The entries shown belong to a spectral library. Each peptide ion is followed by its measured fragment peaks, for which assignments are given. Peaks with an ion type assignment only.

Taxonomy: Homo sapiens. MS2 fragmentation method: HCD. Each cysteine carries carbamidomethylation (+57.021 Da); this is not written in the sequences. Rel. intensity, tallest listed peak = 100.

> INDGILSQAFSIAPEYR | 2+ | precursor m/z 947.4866
```text
peak_mz = 1268.627, intensity = 100, annotation = y11;
peak_mz = 1381.715, intensity = 84, annotation = y12;
peak_mz = 564.278, intensity = 72, annotation = y4;
peak_mz = 982.496, intensity = 52, annotation = y8;
peak_mz = 635.315, intensity = 52, annotation = y5;
peak_mz = 1053.536, intensity = 51, annotation = y9;
peak_mz = 400.181, intensity = 49, annotation = b4;
peak_mz = 835.431, intensity = 43, annotation = y7;
peak_mz = 1181.594, intensity = 35, annotation = y10;
peak_mz = 485.270, intensity = 24, annotation = a5;
peak_mz = 287.099, intensity = 19, annotation = internal-NDG;
peak_mz = 175.119, intensity = 19, annotation = y1;
peak_mz = 230.077, intensity = 18, annotation = internal-ND;
peak_mz = 338.182, intensity = 18, annotation = y2;
peak_mz = 383.156, intensity = 17, annotation = b4-17;
peak_mz = 513.267, intensity = 17, annotation = b5;
peak_mz = 286.140, intensity = 16, annotation = internal-DGI;
peak_mz = 748.398, intensity = 15, annotation = y6;
peak_mz = 228.134, intensity = 14, annotation = b2;
peak_mz = 496.243, intensity = 11, annotation = b5-17;
peak_mz = 136.076, intensity = 10, annotation = immonium Y;
peak_mz = 372.188, intensity = 10, annotation = a4;
peak_mz = 1364.687, intensity = 10, annotation = y12-17;
peak_mz = 343.162, intensity = 10, annotation = b3;
peak_mz = 547.254, intensity = 10, annotation = y4-17;
peak_mz = 1164.578, intensity = 9, annotation = y10-17;
peak_mz = 1666.830, intensity = 8, annotation = y15
```
ID confidence: almost certain

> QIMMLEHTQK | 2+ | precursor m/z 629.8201
```text
peak_mz = 214.155, intensity = 100, annotation = a2;
peak_mz = 1017.493, intensity = 94, annotation = y8;
peak_mz = 621.312, intensity = 76, annotation = precursor-17^2;
peak_mz = 755.408, intensity = 69, annotation = y6;
peak_mz = 620.813, intensity = 55, annotation = precursor-18^2;
peak_mz = 642.326, intensity = 52, annotation = y5;
peak_mz = 356.165, intensity = 51, annotation = b3-17;
peak_mz = 886.440, intensity = 46, annotation = y7;
peak_mz = 513.280, intensity = 44, annotation = y4;
peak_mz = 224.140, intensity = 36, annotation = b2-18;
peak_mz = 242.150, intensity = 33, annotation = b2;
peak_mz = 376.221, intensity = 30, annotation = y3;
peak_mz = 999.475, intensity = 26, annotation = y8-18;
peak_mz = 129.103, intensity = 14, annotation = y1-18;
peak_mz = 110.072, intensity = 14, annotation = immonium H;
peak_mz = 239.115, intensity = 14, annotation = internal-HT;
peak_mz = 147.113, intensity = 13, annotation = y1;
peak_mz = 130.087, intensity = 9, annotation = y1-17;
peak_mz = 355.181, intensity = 9, annotation = b3-18;
peak_mz = 367.172, intensity = 8, annotation = internal-HTQ;
peak_mz = 495.271, intensity = 7, annotation = y4-18;
peak_mz = 373.190, intensity = 7, annotation = b3
```
ID confidence: almost certain

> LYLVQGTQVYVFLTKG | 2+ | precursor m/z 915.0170
```text
peak_mz = 277.155, intensity = 100, annotation = b2;
peak_mz = 249.160, intensity = 50, annotation = a2;
peak_mz = 390.239, intensity = 30, annotation = b3;
peak_mz = 1212.661, intensity = 27, annotation = y11;
peak_mz = 136.076, intensity = 24, annotation = immonium Y;
peak_mz = 565.334, intensity = 21, annotation = y5;
peak_mz = 1340.727, intensity = 20, annotation = y12;
peak_mz = 305.182, intensity = 15, annotation = y3;
peak_mz = 827.467, intensity = 14, annotation = y7;
peak_mz = 664.403, intensity = 11, annotation = y6;
peak_mz = 204.134, intensity = 10, annotation = y2;
peak_mz = 228.134, intensity = 9, annotation = internal-VQ;
peak_mz = 213.160, intensity = 9, annotation = internal-LV;
peak_mz = 1323.707, intensity = 8, annotation = y12-17;
peak_mz = 926.539, intensity = 8, annotation = y8;
peak_mz = 341.220, intensity = 7, annotation = internal-LVQ;
peak_mz = 362.207, intensity = 7, annotation = internal-VYV;
peak_mz = 120.081, intensity = 6, annotation = immonium F;
peak_mz = 287.136, intensity = 6, annotation = internal-QGT;
peak_mz = 418.267, intensity = 6, annotation = y4;
peak_mz = 101.071, intensity = 6, annotation = immonium Q
```
ID confidence: almost certain

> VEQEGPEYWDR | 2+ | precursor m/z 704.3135
```text
peak_mz = 922.406, intensity = 100, annotation = y7;
peak_mz = 175.119, intensity = 71, annotation = y1;
peak_mz = 201.124, intensity = 63, annotation = a2;
peak_mz = 639.289, intensity = 58, annotation = y4;
peak_mz = 101.071, intensity = 45, annotation = immonium Q;
peak_mz = 229.118, intensity = 44, annotation = b2;
peak_mz = 865.384, intensity = 40, annotation = y6;
peak_mz = 240.098, intensity = 38, annotation = internal-EQ-18;
peak_mz = 1051.449, intensity = 37, annotation = y8;
peak_mz = 476.226, intensity = 33, annotation = y3;
peak_mz = 258.109, intensity = 24, annotation = internal-EQ;
peak_mz = 102.055, intensity = 24, annotation = immonium E;
peak_mz = 227.102, intensity = 22, annotation = internal-PE;
peak_mz = 581.252, intensity = 19, annotation = y9-18^2;
peak_mz = 290.146, intensity = 18, annotation = y2;
peak_mz = 1179.508, intensity = 16, annotation = y9;
peak_mz = 284.124, intensity = 15, annotation = internal-EGP;
peak_mz = 1162.485, intensity = 15, annotation = y9-17;
peak_mz = 136.076, intensity = 12, annotation = immonium Y;
peak_mz = 230.113, intensity = 11, annotation = internal-EQ-28;
peak_mz = 357.177, intensity = 11, annotation = b3;
peak_mz = 750.321, intensity = 11, annotation = y5-18;
peak_mz = 768.334, intensity = 10, annotation = y5;
peak_mz = 1033.438, intensity = 9, annotation = y8-18;
peak_mz = 155.082, intensity = 8, annotation = internal-GP;
peak_mz = 127.087, intensity = 6, annotation = internal-GP-28;
peak_mz = 273.120, intensity = 6, annotation = y2-17;
peak_mz = 433.195, intensity = 6, annotation = y6^2;
peak_mz = 390.166, intensity = 6, annotation = internal-PEY;
peak_mz = 905.380, intensity = 6, annotation = y7-17
```
ID confidence: almost certain

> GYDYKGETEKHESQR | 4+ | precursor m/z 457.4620
```text
peak_mz = 193.096, intensity = 100, annotation = a2;
peak_mz = 136.075, intensity = 71, annotation = immonium Y;
peak_mz = 536.251, intensity = 54, annotation = y13^3;
peak_mz = 600.780, intensity = 40, annotation = y10^2;
peak_mz = 664.832, intensity = 24, annotation = y11^2;
peak_mz = 328.659, intensity = 22, annotation = y5^2;
peak_mz = 498.245, intensity = 19, annotation = y12^3+i;
peak_mz = 656.321, intensity = 18, annotation = y5;
peak_mz = 519.259, intensity = 16, annotation = y4;
peak_mz = 497.915, intensity = 15, annotation = y12^3;
peak_mz = 443.560, intensity = 13, annotation = y11^3;
peak_mz = 110.071, intensity = 9, annotation = immonium H;
peak_mz = 507.754, intensity = 8, annotation = y8^2;
peak_mz = 221.092, intensity = 6, annotation = b2
```
ID confidence: almost certain